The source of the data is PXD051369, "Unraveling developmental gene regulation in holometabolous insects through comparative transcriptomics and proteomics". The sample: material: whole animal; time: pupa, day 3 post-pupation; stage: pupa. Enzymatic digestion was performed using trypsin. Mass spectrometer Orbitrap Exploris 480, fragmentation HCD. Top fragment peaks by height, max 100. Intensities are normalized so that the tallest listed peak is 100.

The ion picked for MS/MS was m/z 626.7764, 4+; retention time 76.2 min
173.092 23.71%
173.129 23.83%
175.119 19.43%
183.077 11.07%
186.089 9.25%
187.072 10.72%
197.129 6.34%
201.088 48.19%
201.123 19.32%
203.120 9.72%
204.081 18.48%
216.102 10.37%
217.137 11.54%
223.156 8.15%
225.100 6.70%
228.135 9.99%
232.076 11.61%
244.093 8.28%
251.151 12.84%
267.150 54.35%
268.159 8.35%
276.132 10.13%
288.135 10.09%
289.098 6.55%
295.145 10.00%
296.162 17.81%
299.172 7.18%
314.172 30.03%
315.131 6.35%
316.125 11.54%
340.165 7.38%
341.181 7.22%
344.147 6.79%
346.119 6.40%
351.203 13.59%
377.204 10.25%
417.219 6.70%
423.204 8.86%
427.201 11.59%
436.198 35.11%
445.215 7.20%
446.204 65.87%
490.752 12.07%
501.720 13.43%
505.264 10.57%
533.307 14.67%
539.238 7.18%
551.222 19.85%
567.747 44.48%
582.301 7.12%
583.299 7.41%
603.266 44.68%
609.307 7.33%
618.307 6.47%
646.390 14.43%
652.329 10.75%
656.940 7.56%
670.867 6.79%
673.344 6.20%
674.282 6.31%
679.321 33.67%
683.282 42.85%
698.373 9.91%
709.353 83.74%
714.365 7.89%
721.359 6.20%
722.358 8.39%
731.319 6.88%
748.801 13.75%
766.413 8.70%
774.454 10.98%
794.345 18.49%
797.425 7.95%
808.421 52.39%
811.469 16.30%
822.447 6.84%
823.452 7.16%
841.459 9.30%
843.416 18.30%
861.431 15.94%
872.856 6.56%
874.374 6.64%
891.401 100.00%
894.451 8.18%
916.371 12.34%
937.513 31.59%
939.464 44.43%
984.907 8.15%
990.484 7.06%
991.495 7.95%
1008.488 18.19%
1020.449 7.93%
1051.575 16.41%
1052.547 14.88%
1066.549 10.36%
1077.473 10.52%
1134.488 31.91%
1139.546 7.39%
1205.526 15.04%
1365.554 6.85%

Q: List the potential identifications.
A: FFQLHSTFMC(+57.02)AGGEPDKDTC(+57.02)R, secure, 99%

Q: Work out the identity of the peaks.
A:
891.401 → y7
446.204 → y7^2
267.150 → a2
603.266 → y11^2
567.747 → y10^2
683.282 → y12^2
436.198 → y3
679.321 → y5
1134.488 → y10
551.222 → y4
175.119 → y1
794.345 → y6
204.081 → internal-C(+57.02)A-28
843.416 → b7-18
1008.488 → b8
861.431 → b7
1205.526 → y11
748.801 → y13^2
501.720 → y8-18^2
251.151 → internal-LH
916.371 → y16^2
232.076 → internal-C(+57.02)A
187.072 → internal-GE
1077.473 → y9
276.132 → internal-FQ
295.145 → b2
186.089 → internal-AGG
423.204 → b3
244.093 → internal-GGE
223.156 → internal-LH-28
984.907 → y17^2
991.495 → b8-18+i
1020.449 → y8
656.940 → y17^3
1139.546 → b9
340.165 → y5^2
341.181 → internal-PDK
539.238 → y9^2
990.484 → b8-18
1365.554 → y12
225.100 → internal-HS
874.374 → y7-17
872.856 → y15^2
289.098 → internal-C(+57.02)AG
346.119 → internal-C(+57.02)AGG
315.131 → internal-AGGE
674.282 → y12-18^2
673.344 → b5
Another precursor seems to contribute: EAIMVGFGATEK, charge 2, m/z 626.82; its peaks: b2 201.088, b3 314.172, y3 377.204, b4 445.215, y5 505.264, y6 652.329, y7 709.353, y8 808.421, y9 939.464, y10 1052.547